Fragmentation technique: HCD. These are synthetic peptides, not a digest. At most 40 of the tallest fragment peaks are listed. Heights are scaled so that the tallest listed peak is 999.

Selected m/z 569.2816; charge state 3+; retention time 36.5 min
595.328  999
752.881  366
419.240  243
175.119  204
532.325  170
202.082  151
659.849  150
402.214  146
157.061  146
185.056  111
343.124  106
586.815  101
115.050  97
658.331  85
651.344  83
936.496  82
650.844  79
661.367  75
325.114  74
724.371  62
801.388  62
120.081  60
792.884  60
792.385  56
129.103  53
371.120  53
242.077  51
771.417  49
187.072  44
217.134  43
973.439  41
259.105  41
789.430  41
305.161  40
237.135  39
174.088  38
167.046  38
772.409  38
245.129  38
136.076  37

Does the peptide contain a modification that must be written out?
Nope.

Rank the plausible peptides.
#1 SNGEEPRFQELPFR: 99%

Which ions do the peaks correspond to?
175.12 y1
419.24 y3
532.33 y4
661.37 y5
789.43 y6
936.50 y7
595.33 y9 2+
659.85 y10 2+
724.37 y11 2+
752.88 y12 2+
202.08 b2
259.11 b3
305.16 y2-NH3
402.21 y3-NH3
771.42 y6-H2O
586.82 y9-NH3 2+
650.84 y10-H2O 2+
801.39 y13-NH3 2+
185.06 b2-NH3
242.08 b3-NH3
371.12 b4-NH3
174.09 a2
187.07 internal GE
217.13 internal PF-CO
245.13 internal PF
658.33 internal PRFQE
120.08 immonium F
651.34 y10-H2O 2+ isotope

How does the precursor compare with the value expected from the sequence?
Computed m/z 569.2813, giving +0.6 ppm error.

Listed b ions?
b2 and b3.

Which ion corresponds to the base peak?
You are looking at y9 2+ at m/z 595.328, which corresponds to the last 9 residues (PRFQELPFR), charge 2+.

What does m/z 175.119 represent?
m/z 175.119 corresponds to y1, i.e. the last residue (R), charge 1+.